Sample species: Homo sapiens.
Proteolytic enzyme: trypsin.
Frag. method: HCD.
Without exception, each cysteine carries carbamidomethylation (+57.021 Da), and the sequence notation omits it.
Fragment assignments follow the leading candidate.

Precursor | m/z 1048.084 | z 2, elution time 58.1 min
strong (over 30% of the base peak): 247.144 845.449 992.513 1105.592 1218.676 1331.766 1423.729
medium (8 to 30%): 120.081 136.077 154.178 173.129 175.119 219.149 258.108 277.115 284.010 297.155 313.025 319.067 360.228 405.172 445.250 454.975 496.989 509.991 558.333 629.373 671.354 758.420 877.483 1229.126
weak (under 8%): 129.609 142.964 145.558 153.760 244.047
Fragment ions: y1 +R (175.119), y5 (445.250), y6 +L (558.333), y7 +A (629.373), y8 +E (758.420), y9 +S (845.449), y10 +F (992.513), y11 +I (1105.592), y12 +I (1218.676), y13 +I (1331.766), b2 +VF (247.144), b3 +L (360.228), b7 (877.483), a2 (219.149), internal-EQ (258.108), immonium F (120.081)
Putative peptide: VFLFEQIIIFSEALGGGVR
How sure: very high, 99%
Molecular formula: C100H155N23O26
Calculated monoisotopic mass: 2094.1514 Da
Matched intensity: 68%
Bond coverage: 12 of 18
Source protein: Rho guanine nucleotide exchange factor 25 (ARHGEF25, Q86VW2)
Residues: 381-399
Measured neutral mass: 2094.153 Da
Order not fixed by the main ion series: V1-F2, F4-Q6, G15-V18